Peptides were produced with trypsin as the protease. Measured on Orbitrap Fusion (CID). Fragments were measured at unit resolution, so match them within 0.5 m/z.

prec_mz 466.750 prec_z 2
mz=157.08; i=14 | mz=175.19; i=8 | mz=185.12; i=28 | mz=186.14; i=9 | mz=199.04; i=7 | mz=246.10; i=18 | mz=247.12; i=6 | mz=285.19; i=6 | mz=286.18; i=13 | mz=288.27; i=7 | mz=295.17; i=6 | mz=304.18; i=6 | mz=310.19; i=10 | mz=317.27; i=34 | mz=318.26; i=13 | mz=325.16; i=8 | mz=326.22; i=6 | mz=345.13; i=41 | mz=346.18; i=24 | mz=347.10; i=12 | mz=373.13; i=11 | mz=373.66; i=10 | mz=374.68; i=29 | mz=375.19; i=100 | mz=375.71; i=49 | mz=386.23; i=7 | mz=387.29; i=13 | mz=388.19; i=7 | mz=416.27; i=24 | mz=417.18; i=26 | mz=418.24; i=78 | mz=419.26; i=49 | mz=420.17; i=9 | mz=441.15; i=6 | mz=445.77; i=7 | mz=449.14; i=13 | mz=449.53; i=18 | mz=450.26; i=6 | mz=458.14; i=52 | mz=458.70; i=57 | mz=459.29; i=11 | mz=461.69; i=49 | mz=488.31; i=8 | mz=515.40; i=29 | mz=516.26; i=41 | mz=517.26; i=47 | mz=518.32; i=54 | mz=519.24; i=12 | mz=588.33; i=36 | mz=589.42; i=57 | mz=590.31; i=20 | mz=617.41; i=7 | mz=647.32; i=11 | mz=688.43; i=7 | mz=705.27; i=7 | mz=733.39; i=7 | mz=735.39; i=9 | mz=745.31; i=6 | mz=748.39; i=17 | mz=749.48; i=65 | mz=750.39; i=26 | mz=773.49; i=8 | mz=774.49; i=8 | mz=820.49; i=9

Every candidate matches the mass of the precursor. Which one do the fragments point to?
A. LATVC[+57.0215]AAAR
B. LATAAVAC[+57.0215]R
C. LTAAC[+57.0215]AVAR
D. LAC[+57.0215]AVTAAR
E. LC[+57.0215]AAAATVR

Best fit: D

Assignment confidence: 99%
Peaks accounted for:
y1 +R	175.19
y2 +A	246.10
y3 +A	317.27
y4 +T	418.24
y5 +V	517.26
y6 +A	588.33
y7 +C[+57.0215]	748.39
y7++	375.19
b2 +LA	185.12
b3 +C[+57.0215]	345.13
b4 +A	416.27
b5 +V	515.40
a2 or y1-H2O	157.08
prec-NH3++	458.70